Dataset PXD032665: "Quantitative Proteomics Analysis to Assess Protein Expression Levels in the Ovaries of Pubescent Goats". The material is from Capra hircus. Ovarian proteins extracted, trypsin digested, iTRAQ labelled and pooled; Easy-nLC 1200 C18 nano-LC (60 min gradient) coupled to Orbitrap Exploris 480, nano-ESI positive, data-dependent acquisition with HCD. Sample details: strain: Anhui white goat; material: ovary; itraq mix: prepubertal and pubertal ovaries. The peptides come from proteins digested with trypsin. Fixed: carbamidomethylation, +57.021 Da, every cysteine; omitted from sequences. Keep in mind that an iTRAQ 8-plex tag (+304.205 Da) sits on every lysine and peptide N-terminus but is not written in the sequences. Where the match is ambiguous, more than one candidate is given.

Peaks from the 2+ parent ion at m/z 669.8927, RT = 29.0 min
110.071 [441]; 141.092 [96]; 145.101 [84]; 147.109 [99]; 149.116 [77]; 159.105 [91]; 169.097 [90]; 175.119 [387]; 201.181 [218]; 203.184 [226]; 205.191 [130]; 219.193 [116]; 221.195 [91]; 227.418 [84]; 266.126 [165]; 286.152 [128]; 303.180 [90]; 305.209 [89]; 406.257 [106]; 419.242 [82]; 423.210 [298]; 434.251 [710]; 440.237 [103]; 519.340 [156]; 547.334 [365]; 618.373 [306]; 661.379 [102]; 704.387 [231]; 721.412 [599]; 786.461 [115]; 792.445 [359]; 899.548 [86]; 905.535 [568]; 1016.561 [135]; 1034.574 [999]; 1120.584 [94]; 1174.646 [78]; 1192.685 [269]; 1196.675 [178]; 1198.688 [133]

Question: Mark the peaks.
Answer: 175.119 y1 +R | 303.180 y2 +Q | 440.237 y3 +H | 721.412 y6 +PAL | 792.445 y7 +A | 905.535 y8 +L | 434.251 b1 +E | 547.334 b2 +L | 618.373 b3 +A | 786.461 b5 +PA | 899.548 b6 +L | 286.152 y2-NH3 | 423.210 y3-NH3 | 704.387 y6-NH3 | 406.257 a1 | 519.340 a2 | 661.379 prec-NH3++ | 169.097 int. AP | 266.126 int. HQ | 419.242 int. PALH | 110.071 imm(H)

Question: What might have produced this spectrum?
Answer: ELAPALHQR (prob. 99%)

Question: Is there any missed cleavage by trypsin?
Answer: Missed cleavages: none.

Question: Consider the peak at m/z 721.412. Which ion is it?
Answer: At m/z 721.412 the ion is y6, which denotes the last 6 residues (PALHQR), charge 1+.